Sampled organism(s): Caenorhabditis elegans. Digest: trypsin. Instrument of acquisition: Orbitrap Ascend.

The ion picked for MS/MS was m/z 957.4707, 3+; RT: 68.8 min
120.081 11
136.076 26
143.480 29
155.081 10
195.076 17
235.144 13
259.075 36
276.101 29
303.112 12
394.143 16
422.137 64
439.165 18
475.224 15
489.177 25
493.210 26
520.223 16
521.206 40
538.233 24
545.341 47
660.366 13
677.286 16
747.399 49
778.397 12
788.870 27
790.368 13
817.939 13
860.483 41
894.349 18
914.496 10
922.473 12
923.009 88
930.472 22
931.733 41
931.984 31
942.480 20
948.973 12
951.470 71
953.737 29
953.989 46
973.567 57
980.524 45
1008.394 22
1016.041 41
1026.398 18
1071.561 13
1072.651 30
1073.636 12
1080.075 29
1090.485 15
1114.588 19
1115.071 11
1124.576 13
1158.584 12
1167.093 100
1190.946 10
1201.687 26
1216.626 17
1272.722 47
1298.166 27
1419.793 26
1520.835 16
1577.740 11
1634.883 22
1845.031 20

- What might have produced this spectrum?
  QM[Oxidation]YVC[Propionamide]QADPINTFAEVLISDLREK
Confidence: very likely
Competing matches: n/a

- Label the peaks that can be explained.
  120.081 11 immonium F
136.076 26 immonium Y
143.480 29 none
155.081 10 none
195.076 17 none
235.144 13 none
259.075 36 b(2)-NH3
276.101 29 b(2)
303.112 12 C[Propionamide]Q internal
394.143 16 none
422.137 64 b(3)-NH3
439.165 18 b(3)
475.224 15 none
489.177 25 C[Propionamide]QAD internal
493.210 26 none
520.223 16 b(4)-H2O
521.206 40 b(4)-NH3
538.233 24 b(4)
545.341 47 y(4)
660.366 13 y(5)
677.286 16 none
747.399 49 y(6)
778.397 12 none
788.870 27 none
790.368 13 none
817.939 13 y(14)²⁺
860.483 41 y(7)
894.349 18 b(7)-NH3
914.496 10 y(16)-NH3²⁺
922.473 12 none
923.009 88 y(16)²⁺
930.472 22 none
931.733 41 none
931.984 31 none
942.480 20 none
948.973 12 none
951.470 71 precursor-H2O³⁺
953.737 29 none
953.989 46 none
973.567 57 y(8)
980.524 45 y(17)²⁺
1008.394 22 b(8)-H2O
1016.041 41 y(18)²⁺
1026.398 18 b(8)
1071.561 13 y(19)-NH3²⁺
1072.651 30 none
1073.636 12 none
1080.075 29 y(19)²⁺
1090.485 15 none
1114.588 19 none
1115.071 11 none
1124.576 13 none
1158.584 12 y(20)-NH3²⁺
1167.093 100 y(20)²⁺
1190.946 10 none
1201.687 26 y(10)
1216.626 17 y(21)²⁺
1272.722 47 y(11)
1298.166 27 y(22)²⁺
1419.793 26 y(12)
1520.835 16 y(13)
1577.740 11 none
1634.883 22 y(14)
1845.031 20 y(16)

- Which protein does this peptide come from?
  Condensin complex subunit capg-1 (capg-1, G5EFJ4), residues 444 to 467.

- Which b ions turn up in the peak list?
  b2, b3, b4 and b8.

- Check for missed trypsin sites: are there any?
  After R22; 1 in total.

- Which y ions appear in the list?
  y4, y5, y6, y7, y8, y10, y11, y12, y13, y14, y16, y17, y18, y19, y20, y21 and y22.